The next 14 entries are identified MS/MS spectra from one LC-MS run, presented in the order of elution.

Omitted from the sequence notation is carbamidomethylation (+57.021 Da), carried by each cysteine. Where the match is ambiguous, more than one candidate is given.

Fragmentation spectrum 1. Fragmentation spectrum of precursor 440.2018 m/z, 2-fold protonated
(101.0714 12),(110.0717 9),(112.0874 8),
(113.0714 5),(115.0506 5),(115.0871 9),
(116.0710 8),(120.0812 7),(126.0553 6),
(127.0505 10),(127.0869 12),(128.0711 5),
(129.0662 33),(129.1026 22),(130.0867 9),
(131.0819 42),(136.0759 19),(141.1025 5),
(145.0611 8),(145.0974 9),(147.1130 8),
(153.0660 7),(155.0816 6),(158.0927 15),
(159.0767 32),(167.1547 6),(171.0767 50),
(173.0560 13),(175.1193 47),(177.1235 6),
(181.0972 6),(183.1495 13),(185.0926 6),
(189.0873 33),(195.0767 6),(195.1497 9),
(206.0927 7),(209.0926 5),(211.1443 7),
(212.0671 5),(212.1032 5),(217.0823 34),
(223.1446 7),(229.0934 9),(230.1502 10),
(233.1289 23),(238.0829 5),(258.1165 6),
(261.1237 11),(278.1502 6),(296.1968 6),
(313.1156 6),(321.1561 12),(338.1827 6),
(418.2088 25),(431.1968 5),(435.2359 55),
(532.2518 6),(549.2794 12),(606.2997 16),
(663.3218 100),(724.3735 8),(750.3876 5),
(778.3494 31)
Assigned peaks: imm(R-NH3) = 112.0874, int GG = 115.0506, imm(Y) = 136.0759, int DG-CO = 145.0611, y1-NH3 = 158.0927, int DG = 173.0560, y1 = 175.1193, a2 = 189.0873, int NP = 212.1032, b2 = 217.0823, int GGN = 229.0934, int PY-CO = 233.1289, int PY = 261.1237, b4-H2O = 313.1156, y2-NH3 = 321.1561, y2 = 338.1827, y3-NH3 = 418.2088, p-H2O^2+ = 431.1968, y3 = 435.2359, y4-NH3 = 532.2518, y4 = 549.2794, y5 = 606.2997, y6 = 663.3218, y7 = 778.3494
Best match: TDGGNPYR
Match probability: 99%
Also possible: none found
Modified residues: none; Calculated mass: 878.3882 Da; Share of listed intensity explained: 54%; Bonds covered: 7 of 7; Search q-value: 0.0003

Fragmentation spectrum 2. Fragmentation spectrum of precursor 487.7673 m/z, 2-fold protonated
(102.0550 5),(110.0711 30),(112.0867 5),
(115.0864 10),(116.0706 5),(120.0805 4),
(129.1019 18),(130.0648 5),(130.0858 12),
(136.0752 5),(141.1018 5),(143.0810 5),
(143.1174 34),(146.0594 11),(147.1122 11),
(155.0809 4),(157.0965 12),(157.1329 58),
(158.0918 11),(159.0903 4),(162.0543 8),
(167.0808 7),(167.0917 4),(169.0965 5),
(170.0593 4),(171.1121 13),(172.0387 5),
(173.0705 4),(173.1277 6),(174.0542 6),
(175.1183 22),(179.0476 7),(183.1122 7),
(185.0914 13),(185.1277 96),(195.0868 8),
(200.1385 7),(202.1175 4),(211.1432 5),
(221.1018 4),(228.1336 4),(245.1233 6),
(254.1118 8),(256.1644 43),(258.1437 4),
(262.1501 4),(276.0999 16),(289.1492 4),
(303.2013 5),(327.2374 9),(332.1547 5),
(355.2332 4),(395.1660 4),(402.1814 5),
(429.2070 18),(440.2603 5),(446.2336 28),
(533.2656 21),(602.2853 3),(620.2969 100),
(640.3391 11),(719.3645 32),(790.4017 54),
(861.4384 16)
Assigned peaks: imm(R-NH3) = 112.0867, int AA-CO = 115.0864, int AA = 143.0810, int AV-CO = 143.1174, int SP-CO = 157.0965, a2 = 157.1329, y1-NH3 = 158.0918, int SP-H2O = 167.0808, int AV = 171.1121, y1 = 175.1183, int SP = 185.0914, b2 = 185.1277, y2-NH3 = 245.1233, b3 = 256.1644, int AVS = 258.1437, y2 = 262.1501, a4 = 327.2374, y3-NH3 = 332.1547, b4 = 355.2332, y4-NH3 = 429.2070, y4 = 446.2336, y5 = 533.2656, y6-H2O = 602.2853, y6 = 620.2969, y7 = 719.3645, y8 = 790.4017, y9 = 861.4384
Best match: LAAVSSPSSR
Match probability: 99%
Also possible: none found
Modified residues: none; Calculated mass: 973.5193 Da; Share of listed intensity explained: 71%; Bonds covered: 8 of 9; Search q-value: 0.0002; Protein match: Bm8921 (Bm8921, A0A0J9XNK3); Location: 123-132

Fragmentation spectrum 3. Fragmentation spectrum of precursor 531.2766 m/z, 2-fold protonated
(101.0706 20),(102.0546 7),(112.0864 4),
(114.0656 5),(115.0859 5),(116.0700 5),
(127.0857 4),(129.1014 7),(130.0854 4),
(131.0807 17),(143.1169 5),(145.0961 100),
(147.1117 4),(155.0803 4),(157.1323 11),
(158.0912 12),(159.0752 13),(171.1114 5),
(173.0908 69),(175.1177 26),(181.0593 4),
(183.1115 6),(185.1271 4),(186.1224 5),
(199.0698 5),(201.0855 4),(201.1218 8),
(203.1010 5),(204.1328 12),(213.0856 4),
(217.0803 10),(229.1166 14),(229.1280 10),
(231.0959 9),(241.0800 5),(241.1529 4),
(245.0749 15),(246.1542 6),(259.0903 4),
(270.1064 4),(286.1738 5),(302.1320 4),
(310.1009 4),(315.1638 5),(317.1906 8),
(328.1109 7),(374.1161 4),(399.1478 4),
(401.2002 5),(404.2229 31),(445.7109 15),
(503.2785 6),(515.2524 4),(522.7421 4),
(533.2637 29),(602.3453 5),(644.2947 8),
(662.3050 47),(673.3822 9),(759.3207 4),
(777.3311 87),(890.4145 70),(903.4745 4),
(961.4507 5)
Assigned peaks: imm(E) = 102.0546, y1-H2O = 129.1014, y1-NH3 = 130.0854, a2 = 131.0807, y1 = 147.1117, b2 = 159.0752, y2-H2O = 186.1224, y2 = 204.1328, y3-H2O = 315.1638, y5 = 503.2785, y6 = 602.3453, y7 = 673.3822, y9 = 903.4745
Best match: SATEAVVAEGK
Match probability: 90%
Also possible: none found
Modified residues: none; Calculated mass: 1060.5401 Da; Share of listed intensity explained: 12%; Bonds covered: 6 of 10; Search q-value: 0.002; Protein match: Isocitrate dehydrogenase [NAD] subunit, mitochondrial (bma-idhb-1, A0A0H5S228); Location: 336-346

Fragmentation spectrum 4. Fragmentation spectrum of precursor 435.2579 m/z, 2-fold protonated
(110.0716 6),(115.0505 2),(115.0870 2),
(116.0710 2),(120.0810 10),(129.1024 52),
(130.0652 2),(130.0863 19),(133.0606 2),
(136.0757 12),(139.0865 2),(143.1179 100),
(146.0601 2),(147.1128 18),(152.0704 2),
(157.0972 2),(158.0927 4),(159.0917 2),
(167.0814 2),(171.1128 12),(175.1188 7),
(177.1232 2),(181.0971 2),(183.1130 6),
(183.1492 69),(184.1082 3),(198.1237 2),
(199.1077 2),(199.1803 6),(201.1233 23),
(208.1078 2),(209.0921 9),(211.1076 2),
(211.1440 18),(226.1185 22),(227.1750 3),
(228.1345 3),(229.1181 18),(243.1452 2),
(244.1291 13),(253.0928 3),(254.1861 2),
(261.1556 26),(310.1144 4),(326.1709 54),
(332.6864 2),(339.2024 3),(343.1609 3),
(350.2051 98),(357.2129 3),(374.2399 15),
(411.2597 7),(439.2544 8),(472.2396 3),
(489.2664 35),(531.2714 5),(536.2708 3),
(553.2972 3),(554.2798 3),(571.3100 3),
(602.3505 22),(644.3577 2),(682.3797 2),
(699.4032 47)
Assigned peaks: y1-H2O = 129.1024, y1-NH3 = 130.0863, a2 = 143.1179, y1 = 147.1128, b2 = 171.1128, int LP-CO = 183.1492, int ID-CO = 201.1233, int LP = 211.1440, int LN = 228.1345, int ID = 229.1181, y2-H2O = 243.1452, y2-NH3 = 244.1291, y2 = 261.1556, int PID = 326.1709, int DLN = 343.1609, y6^2+ = 350.2051, y3-NH3 = 357.2129, y3 = 374.2399, int LPID = 439.2544, y4-NH3 = 472.2396, y4 = 489.2664, int PIDLN = 553.2972, y5 = 602.3505, y6-NH3 = 682.3797, y6 = 699.4032
Best match: GLPIDLNK
Match probability: 99%
Also possible: none found
Modified residues: none; Calculated mass: 868.5018 Da; Share of listed intensity explained: 81%; Bonds covered: 6 of 7; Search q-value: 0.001

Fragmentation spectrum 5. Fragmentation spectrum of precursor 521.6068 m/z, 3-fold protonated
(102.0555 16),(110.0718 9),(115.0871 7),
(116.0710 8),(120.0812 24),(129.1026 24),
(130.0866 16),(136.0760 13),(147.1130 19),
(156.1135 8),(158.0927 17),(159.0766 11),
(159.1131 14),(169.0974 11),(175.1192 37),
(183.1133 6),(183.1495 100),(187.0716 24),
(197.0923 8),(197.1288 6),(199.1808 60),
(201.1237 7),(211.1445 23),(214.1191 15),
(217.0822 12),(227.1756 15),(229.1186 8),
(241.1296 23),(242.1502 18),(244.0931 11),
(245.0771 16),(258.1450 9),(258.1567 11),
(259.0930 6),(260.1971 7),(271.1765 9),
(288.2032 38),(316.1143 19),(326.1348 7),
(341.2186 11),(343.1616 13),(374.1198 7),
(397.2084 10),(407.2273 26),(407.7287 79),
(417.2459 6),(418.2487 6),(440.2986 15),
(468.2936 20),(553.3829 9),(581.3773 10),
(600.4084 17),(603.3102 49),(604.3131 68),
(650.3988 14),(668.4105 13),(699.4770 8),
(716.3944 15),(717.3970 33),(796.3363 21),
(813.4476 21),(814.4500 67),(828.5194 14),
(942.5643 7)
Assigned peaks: imm(E) = 102.0555, imm(F) = 120.0812, y1-H2O = 129.1026, y1-NH3 = 130.0866, y1 = 147.1130, b2-NH3 = 241.1296, y2-H2O = 258.1450, b2 = 258.1567, a4 = 440.2986, b4 = 468.2936, a5 = 553.3829, b5 = 581.3773, b6-H2O = 650.3988, b6 = 668.4105, y6 = 796.3363
Best match: TRPLLSVDEEFEK
Match probability: 90%
Also possible: none found
Modified residues: none; Calculated mass: 1561.7988 Da; Share of listed intensity explained: 19%; Bonds covered: 6 of 12; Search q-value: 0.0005; Protein match: Bm13962 (bma-prp-9, A0A0H5S6U1); Location: 201-213

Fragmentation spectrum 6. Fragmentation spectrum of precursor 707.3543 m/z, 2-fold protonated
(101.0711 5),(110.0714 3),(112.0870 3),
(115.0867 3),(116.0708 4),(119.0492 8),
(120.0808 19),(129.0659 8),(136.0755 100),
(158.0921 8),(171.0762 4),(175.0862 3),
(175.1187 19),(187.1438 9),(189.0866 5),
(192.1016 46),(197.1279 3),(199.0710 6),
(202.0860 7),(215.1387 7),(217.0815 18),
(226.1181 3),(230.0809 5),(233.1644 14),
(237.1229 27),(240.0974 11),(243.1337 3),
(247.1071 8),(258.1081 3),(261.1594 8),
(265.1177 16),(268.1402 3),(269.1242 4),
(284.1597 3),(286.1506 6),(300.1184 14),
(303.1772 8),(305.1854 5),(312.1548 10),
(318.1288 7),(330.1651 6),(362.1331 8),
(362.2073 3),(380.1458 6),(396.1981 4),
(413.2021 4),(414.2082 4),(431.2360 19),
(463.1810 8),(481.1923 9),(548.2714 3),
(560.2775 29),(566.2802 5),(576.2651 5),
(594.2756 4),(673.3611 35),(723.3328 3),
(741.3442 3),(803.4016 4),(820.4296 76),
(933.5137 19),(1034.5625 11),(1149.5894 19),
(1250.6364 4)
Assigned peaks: imm(Q) = 101.0711, imm(R-NH3) = 112.0870, imm(F) = 120.0808, imm(Y) = 136.0755, y1-NH3 = 158.0921, y1 = 175.1187, int TL-CO = 187.1438, int TD-CO = 189.0866, int TL-H2O = 197.1279, int TD-H2O = 199.0710, int TL = 215.1387, int TD = 217.0815, int LF-CO = 233.1644, a2 = 237.1229, int EQ-H2O = 240.0974, int IE = 243.1337, b2-H2O = 247.1071, int EQ = 258.1081, int LF = 261.1594, b2 = 265.1177, y2-NH3 = 286.1506, int TDT-H2O = 300.1184, y2 = 303.1772, int DTL-H2O = 312.1548, int TDT = 318.1288, int DTL = 330.1651, b3-H2O = 362.1331, int TLF = 362.2073, b3 = 380.1458, y3-NH3 = 414.2082, y3 = 431.2360, b4-H2O = 463.1810, b4 = 481.1923, y4 = 560.2775, a5 = 566.2802, b5-H2O = 576.2651, b5 = 594.2756, y5 = 673.3611, b6-H2O = 723.3328, b6 = 741.3442, y6-NH3 = 803.4016, y6 = 820.4296, y7 = 933.5137, y8 = 1034.5625, y9 = 1149.5894, y10 = 1250.6364
Best match: YTDTLFIEQQR
Match probability: 99%
Also possible: none found
Modified residues: none; Calculated mass: 1412.6936 Da; Share of listed intensity explained: 84%; Bonds covered: 10 of 10; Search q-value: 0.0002; Protein match: BMA-EFTU-2 (bma-eftu-2, A0A1U7F448); Location: 171-181

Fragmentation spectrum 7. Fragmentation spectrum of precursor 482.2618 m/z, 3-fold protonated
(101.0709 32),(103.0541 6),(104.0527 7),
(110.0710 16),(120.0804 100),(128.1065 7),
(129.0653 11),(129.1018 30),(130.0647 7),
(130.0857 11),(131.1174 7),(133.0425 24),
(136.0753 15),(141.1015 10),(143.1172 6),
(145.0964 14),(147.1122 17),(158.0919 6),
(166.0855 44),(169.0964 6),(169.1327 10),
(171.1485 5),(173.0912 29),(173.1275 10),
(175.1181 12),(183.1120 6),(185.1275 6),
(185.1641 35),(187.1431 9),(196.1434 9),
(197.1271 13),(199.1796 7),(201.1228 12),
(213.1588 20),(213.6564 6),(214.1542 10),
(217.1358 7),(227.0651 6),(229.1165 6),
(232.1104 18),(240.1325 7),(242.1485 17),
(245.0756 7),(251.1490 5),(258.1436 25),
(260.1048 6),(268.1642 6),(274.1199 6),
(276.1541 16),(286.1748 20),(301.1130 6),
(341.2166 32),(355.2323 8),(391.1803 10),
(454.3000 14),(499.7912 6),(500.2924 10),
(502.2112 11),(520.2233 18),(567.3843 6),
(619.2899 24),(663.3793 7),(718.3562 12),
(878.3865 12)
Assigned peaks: imm(Q) = 101.0709, y1-H2O = 129.1018, y1-NH3 = 130.0857, imm(C(cam)) = 133.0425, y1 = 147.1122, a2 = 185.1641, b2 = 213.1588, y2-H2O = 258.1436, y2 = 276.1541, b3 = 341.2166, int LQI = 355.2323, y3 = 391.1803, b4 = 454.3000, y4-H2O = 502.2112, y4 = 520.2233, b5 = 567.3843, y5 = 619.2899, y6 = 718.3562, y7 = 878.3865
Best match: VLQIICVVEDEK
Match probability: 99%
Also possible: none found
Modified residues: only the fixed ones; Calculated mass: 1443.7643 Da; Share of listed intensity explained: 40%; Bonds covered: 10 of 11; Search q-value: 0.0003; Protein match: BMA-EEF-1B.2, isoform a (bma-eef-1b.1.1, A0A0H5SFQ0); Location: 260-271

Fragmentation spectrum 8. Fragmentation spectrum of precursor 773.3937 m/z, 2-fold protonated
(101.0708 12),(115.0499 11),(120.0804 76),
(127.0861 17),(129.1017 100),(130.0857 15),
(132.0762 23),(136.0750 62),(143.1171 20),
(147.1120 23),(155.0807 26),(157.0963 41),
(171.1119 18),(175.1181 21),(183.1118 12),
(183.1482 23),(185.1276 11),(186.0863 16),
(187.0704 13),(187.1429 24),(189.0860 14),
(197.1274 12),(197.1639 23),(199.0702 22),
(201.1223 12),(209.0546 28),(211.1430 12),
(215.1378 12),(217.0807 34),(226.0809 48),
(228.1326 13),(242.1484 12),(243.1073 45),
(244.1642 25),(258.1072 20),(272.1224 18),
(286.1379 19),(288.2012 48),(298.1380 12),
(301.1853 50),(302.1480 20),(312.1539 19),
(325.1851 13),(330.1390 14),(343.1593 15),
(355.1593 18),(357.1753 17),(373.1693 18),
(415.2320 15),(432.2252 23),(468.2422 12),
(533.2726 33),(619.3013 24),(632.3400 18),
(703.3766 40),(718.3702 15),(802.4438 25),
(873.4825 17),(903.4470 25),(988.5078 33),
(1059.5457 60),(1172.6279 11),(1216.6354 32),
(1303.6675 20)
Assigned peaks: imm(Q) = 101.0708, y1-H2O = 129.1017, y1-NH3 = 130.0857, y1 = 147.1120, b2-NH3 = 226.0809, b2 = 243.1073, a3 = 302.1480, b3 = 330.1390, y10 = 1216.6354, y11 = 1303.6675
Best match: NQSPINLDLCLMK
Match probability: 90%
Also possible: none found
Modified residues: only the fixed ones; Calculated mass: 1544.7691 Da; Share of listed intensity explained: 21%; Bonds covered: 3 of 12; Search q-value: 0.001; Protein match: Carbonic anhydrase (Bma-cah-3, A0A0I9N4W9); Location: 26-38

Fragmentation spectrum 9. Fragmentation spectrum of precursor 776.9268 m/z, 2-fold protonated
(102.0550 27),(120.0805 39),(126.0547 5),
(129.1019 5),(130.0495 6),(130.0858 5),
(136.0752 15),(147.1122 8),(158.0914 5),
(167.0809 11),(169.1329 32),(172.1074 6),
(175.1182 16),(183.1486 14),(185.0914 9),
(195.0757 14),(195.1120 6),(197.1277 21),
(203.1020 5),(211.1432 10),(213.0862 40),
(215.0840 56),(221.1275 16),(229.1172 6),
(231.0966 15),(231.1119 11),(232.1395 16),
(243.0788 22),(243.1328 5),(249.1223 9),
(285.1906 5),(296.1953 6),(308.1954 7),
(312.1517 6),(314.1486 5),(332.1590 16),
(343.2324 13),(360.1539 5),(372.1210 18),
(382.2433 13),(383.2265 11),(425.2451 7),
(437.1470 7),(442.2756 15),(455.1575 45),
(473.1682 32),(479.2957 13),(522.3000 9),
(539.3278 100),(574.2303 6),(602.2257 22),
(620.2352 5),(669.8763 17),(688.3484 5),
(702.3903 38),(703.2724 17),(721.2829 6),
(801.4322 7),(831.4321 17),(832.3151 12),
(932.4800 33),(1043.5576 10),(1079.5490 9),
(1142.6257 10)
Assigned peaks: imm(E) = 102.0550, y1-H2O = 129.1019, y1-NH3 = 130.0858, y1 = 147.1122, b3 = 312.1517, y3 = 343.2324, y12^2+ = 669.8763, y6 = 688.3484, y7 = 801.4322, y9 = 1043.5576, y10 = 1142.6257
Best match: VDPVVEILESEPVK
Match probability: 90%
Also possible: none found
Modified residues: none; Calculated mass: 1551.8396 Da; Share of listed intensity explained: 11%; Bonds covered: 8 of 13; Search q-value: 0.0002

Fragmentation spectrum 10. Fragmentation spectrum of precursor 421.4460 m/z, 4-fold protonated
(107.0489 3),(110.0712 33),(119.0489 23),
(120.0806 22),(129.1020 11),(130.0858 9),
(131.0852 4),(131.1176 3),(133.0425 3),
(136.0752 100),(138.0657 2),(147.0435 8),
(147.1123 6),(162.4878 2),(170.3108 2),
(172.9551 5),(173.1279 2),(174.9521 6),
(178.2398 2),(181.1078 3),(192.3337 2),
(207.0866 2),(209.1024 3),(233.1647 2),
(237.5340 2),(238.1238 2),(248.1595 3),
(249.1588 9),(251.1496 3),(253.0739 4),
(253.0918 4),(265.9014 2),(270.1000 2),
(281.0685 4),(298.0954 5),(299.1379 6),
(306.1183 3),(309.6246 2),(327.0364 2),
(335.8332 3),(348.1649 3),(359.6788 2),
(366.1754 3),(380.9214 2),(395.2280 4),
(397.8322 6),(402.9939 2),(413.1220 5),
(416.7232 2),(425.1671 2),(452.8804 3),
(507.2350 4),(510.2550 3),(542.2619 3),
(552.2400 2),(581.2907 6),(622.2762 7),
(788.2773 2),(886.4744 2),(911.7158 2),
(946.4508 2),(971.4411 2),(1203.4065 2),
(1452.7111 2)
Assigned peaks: imm(H) = 110.0712, imm(F) = 120.0806, y1-H2O = 129.1020, y1-NH3 = 130.0858, imm(C(cam)) = 133.0425, imm(Y) = 136.0752, y1 = 147.1123, int HA-CO = 181.1078, int HA = 209.1024, y2 = 248.1595, int LH = 251.1496, int HD = 253.0918, int CH-CO = 270.1000, int CH = 298.0954, a2 = 299.1379, y6^2+ = 359.6788, int HDL = 366.1754, y3 = 395.2280, int CHD = 413.1220, y11^3+ = 452.8804, y12^3+ = 507.2350, y4 = 510.2550, y9^2+ = 542.2619, y5 = 581.2907, y10^2+ = 622.2762, y8 = 946.4508
Best match: YYICHDLHADFTK
Match probability: 99%
Also possible: none found
Modified residues: only the fixed ones; Calculated mass: 1681.7559 Da; Share of listed intensity explained: 66%; Bonds covered: 11 of 12; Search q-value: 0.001; Protein match: phosphoglucomutase (alpha-D-glucose-1,6-bisphosphate-dependent) (Bm13746, A0A1I9G399); Location: 165-177

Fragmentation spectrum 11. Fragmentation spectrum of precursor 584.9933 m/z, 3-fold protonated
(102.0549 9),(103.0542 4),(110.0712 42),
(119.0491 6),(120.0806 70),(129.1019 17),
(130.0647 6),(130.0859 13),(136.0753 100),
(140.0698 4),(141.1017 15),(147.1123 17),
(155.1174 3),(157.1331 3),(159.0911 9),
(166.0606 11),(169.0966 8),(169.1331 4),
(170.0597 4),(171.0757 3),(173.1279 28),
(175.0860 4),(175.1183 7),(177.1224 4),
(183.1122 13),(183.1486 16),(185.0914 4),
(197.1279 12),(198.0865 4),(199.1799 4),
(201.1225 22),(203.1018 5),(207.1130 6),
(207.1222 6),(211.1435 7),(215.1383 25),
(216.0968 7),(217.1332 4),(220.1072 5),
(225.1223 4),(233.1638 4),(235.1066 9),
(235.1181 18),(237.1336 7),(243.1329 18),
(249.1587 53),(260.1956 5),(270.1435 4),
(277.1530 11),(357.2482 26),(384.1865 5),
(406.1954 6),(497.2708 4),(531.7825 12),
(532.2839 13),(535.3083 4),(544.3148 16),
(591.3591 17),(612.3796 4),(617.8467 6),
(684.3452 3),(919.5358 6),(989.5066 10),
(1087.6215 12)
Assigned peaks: imm(E) = 102.0549, imm(H) = 110.0712, imm(F) = 120.0806, y1-H2O = 129.1019, y1-NH3 = 130.0859, imm(Y) = 136.0753, int PA-CO = 141.1017, y1 = 147.1123, int PA = 169.0966, int IP-CO = 183.1486, int TN-H2O = 198.0865, int PH-CO = 207.1222, int IP = 211.1435, int IE-CO = 215.1383, int TN = 216.0968, int IE-H2O = 225.1223, int PH = 235.1181, int IE = 243.1329, a2 = 249.1587, y2 = 260.1956, int PAT = 270.1435, b2 = 277.1530, y3 = 357.2482, int PATN = 384.1865, b3 = 406.1954, int PATNI = 497.2708, y10-H2O^2+ = 535.3083, y10^2+ = 544.3148, y5 = 591.3591, y11^2+ = 617.8467, y8 = 919.5358, y10 = 1087.6215
Best match: YIELFPATNIPHPIK
Match probability: 99%
Also possible: none found
Modified residues: none; Calculated mass: 1751.9610 Da; Share of listed intensity explained: 71%; Bonds covered: 9 of 14; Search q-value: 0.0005; Protein match: Bm7103 (Bma-hrpf-2.1, A0A0I9N7L0); Location: 321-335

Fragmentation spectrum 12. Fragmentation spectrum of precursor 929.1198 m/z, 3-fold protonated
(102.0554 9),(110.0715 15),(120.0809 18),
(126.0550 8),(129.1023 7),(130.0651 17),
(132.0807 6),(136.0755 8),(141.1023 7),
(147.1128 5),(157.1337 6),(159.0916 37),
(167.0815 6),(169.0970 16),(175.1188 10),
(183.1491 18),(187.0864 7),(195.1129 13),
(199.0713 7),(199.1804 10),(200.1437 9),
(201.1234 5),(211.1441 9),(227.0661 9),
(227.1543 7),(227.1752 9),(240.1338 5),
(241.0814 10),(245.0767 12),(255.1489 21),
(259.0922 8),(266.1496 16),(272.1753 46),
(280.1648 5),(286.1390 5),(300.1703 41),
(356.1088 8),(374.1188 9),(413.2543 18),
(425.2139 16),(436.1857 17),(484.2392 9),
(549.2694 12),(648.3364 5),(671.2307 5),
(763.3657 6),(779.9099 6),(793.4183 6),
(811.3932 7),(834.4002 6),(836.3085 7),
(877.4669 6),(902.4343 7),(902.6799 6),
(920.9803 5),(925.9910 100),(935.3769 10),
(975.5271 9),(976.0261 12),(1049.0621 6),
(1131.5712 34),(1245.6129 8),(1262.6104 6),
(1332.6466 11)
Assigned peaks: a1 = 102.0554, imm(H) = 110.0715, imm(F) = 120.0809, imm(Y) = 136.0755, imm(W) = 159.0916, y1 = 175.1188, b2-H2O = 227.0661, b2 = 245.0767, int PPA = 266.1496, int GID = 286.1390, b3-H2O = 356.1088, b3 = 374.1188, y3 = 425.2139, b5-H2O = 671.2307, y15^2+ = 793.4183, y7 = 811.3932, b6 = 836.3085, y17^2+ = 877.4669, y18^2+ = 925.9910, b7 = 935.3769, y19^2+ = 975.5271, y19^2+ 13C = 976.0261, y20^2+ = 1049.0621, y12 = 1262.6104
Best match: EDEEWFVPPAPILSGAHVTGIDSYR
Match probability: 90%
Also possible: none found
Modified residues: none; Calculated mass: 2784.3395 Da; Share of listed intensity explained: 43%; Bonds covered: 11 of 24; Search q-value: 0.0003; Protein match: Acetyl-coenzyme A synthetase (Bma-acs-19, A0A1P6BVP6); Location: 18-42
Likely interfering peptide: WLLLSNPSLADVICEK, charge 2, m/z 929.49; its peaks: y1 = 147.1128, b2 = 300.1703, b3 = 413.2543, y3 = 436.1857, y4 = 549.2694, y5 = 648.3364, y6 = 763.3657, y7 = 834.4002, y10 = 1131.5712, y11 = 1245.6129, y12 = 1332.6466

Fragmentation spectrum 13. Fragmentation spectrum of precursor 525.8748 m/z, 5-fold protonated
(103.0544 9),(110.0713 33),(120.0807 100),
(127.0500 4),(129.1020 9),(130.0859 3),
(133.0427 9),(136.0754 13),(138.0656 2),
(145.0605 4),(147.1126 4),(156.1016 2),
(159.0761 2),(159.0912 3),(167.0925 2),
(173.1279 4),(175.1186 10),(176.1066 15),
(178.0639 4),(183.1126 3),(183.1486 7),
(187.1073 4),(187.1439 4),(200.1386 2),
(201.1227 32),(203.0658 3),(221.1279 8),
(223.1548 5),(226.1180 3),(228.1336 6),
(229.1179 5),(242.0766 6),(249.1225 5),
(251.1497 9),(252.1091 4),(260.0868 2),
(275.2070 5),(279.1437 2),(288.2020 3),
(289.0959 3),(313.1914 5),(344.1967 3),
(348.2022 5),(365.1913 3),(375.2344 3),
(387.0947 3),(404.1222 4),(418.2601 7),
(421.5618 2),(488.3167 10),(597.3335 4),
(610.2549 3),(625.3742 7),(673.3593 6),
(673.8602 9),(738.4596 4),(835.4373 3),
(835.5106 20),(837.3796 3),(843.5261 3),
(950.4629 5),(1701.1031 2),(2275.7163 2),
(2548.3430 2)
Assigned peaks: imm(H) = 110.0713, imm(F) = 120.0807, int SG-H2O = 127.0500, int SG = 145.0605, int IS-CO = 173.1279, y1 = 175.1186, int IS-H2O = 183.1126, int IN-CO = 200.1386, int IS = 201.1227, int SD = 203.0658, a2 = 221.1279, int LH-CO = 223.1548, int IN = 228.1336, int GSD-H2O = 242.0766, b2 = 249.1225, int LH = 251.1497, int HN = 252.1091, int GSD = 260.0868, y2 = 288.2020, y5^2+ = 313.1914, b3-H2O = 344.1967, int PLH = 348.2022, int NLH = 365.1913, y3 = 375.2344, y7^2+ = 418.2601, y4 = 488.3167, y11^2+ = 597.3335, y5 = 625.3742, y6 = 738.4596, y7 = 835.5106, b16-H2O^2+ = 837.3796
Best match: FTINLHNTAADFSGSDVPLHISIR
Match probability: 90%
Also possible: none found
Modified residues: none; Calculated mass: 2624.3347 Da; Share of listed intensity explained: 67%; Bonds covered: 9 of 23; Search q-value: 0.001

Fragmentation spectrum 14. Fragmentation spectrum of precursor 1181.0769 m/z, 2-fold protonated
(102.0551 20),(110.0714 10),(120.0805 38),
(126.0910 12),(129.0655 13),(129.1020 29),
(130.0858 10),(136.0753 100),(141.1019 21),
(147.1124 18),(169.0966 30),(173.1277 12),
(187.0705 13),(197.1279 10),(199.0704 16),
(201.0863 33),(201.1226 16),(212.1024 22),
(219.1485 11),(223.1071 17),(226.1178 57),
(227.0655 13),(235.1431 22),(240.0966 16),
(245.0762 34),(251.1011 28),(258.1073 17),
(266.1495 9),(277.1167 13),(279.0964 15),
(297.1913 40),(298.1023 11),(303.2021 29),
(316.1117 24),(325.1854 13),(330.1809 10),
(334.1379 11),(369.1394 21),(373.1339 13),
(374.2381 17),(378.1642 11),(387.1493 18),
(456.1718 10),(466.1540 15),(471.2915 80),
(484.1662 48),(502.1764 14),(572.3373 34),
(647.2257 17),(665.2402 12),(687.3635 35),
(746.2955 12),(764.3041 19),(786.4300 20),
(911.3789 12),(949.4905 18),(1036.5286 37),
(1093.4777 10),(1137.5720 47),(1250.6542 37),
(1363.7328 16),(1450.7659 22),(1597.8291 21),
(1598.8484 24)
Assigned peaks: a1 = 102.0551, imm(F) = 120.0805, int GA = 129.0655, y1-H2O = 129.1020, y1-NH3 = 130.0858, imm(Y) = 136.0753, int PA-CO = 141.1019, y1 = 147.1124, int PA = 169.0966, int SL-CO = 173.1277, b2 = 187.0705, int AE = 201.0863, int SL = 201.1226, int SY-CO = 223.1071, int PAG = 226.1178, int ED-H2O = 227.0655, b3-H2O = 240.0966, int ED = 245.0762, int SY = 251.1011, b3 = 258.1073, int DY = 279.0964, int AED-H2O = 298.1023, y3 = 303.2021, int AED = 316.1117, int PAGV = 325.1854, b4-H2O = 369.1394, int GAED = 373.1339, y4 = 374.2381, int DYV = 378.1642, b4 = 387.1493, y5 = 471.2915, b5-H2O = 484.1662, b5 = 502.1764, y6 = 572.3373, b6-H2O = 647.2257, b6 = 665.2402, y7 = 687.3635, b7-H2O = 746.2955, b7 = 764.3041, y8 = 786.4300, b8 = 911.3789, y9 = 949.4905, y10 = 1036.5286, b10-H2O = 1093.4777, y11 = 1137.5720, y12 = 1250.6542, y13 = 1363.7328, y14 = 1450.7659, y15 = 1597.8291
Best match: EGAEDYVFSLLTSYVDTPAGVK
Match probability: 99%
Also possible: none found
Modified residues: none; Calculated mass: 2360.1424 Da; Share of listed intensity explained: 84%; Bonds covered: 19 of 21; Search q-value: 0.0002; Protein match: BMA-CYC-1 (bma-cyc-1, A0A0K0IZY1); Location: 173-194

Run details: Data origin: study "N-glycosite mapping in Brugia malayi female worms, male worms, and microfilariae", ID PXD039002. Sample species: Brugia malayi. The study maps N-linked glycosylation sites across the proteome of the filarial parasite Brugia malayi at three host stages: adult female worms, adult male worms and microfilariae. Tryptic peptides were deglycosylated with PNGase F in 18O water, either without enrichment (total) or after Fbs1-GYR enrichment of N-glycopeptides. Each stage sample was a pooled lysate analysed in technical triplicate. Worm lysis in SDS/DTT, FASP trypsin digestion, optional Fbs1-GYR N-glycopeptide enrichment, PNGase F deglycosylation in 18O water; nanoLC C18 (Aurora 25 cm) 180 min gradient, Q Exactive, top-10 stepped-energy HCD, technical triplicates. Sample details: material: microfilariae; time: microfilariae; treatment: PNGase F deglycosylation in 18O water; extract: total tryptic peptides (no enrichment). The protease here was trypsin. The mass spectrometer used was Q Exactive, with HCD as the fragmentation method.